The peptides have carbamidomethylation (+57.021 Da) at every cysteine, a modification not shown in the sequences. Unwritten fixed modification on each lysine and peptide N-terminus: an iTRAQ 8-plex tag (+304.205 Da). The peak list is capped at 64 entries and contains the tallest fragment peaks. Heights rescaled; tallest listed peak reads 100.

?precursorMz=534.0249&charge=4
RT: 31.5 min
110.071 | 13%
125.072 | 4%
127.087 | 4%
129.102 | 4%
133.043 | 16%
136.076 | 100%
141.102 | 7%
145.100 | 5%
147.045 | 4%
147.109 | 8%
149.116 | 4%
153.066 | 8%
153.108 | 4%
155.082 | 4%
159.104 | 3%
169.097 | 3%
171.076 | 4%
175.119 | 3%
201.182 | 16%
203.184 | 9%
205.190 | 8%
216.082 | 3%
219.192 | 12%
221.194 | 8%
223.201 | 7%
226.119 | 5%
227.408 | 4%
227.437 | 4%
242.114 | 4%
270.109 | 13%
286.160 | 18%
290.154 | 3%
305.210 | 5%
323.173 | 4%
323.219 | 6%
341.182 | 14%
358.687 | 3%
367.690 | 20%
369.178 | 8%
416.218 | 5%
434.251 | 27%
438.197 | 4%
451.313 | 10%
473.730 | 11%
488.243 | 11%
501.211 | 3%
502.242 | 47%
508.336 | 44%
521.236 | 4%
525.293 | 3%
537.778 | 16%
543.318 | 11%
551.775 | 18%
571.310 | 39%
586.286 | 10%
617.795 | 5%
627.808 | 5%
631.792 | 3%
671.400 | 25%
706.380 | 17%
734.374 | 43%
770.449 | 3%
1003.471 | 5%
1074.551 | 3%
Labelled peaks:
y_1 +K	451.313
y_2 +G	508.336
y_3 +Y	671.400
b_1 +E	434.251
b_2 +H	571.310
b_2^2+	286.160
b_3 +Y	734.374
b_3^2+	367.690
b_4^2+ +P	416.218
b_5^2+ +N(+0.98)	473.730
b_6 +G	1003.471
b_6^2+	502.242
b_7^2+ +V	551.775
b_8^2+ +C	631.792
b_3-18^2+	358.687
a_2	543.318
a_3	706.380
int(PN(+0.98)G)	270.109
Imm-H	110.071
Imm-C(cam)	133.043
Imm-Y	136.076
cleaved tag	305.210
Proposed peptides:
  EHYPN(+0.98)GVCTVYGK, high, 98%
Mods: deamidation on N5
Precursor error: -5.5 ppm
Bonds covered: 11 of 12
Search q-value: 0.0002
Order not shown by the fragments: T9-V10

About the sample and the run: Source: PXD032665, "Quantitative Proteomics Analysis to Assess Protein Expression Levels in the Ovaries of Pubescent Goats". The sample was sourced from Capra hircus. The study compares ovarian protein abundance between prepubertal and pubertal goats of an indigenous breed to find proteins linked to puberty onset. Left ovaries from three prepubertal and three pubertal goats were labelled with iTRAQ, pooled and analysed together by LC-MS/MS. The sample: strain: Anhui white goat; material: ovary; itraq mix: prepubertal and pubertal ovaries. The digesting enzyme was trypsin. Spectrometer: Q Exactive HF.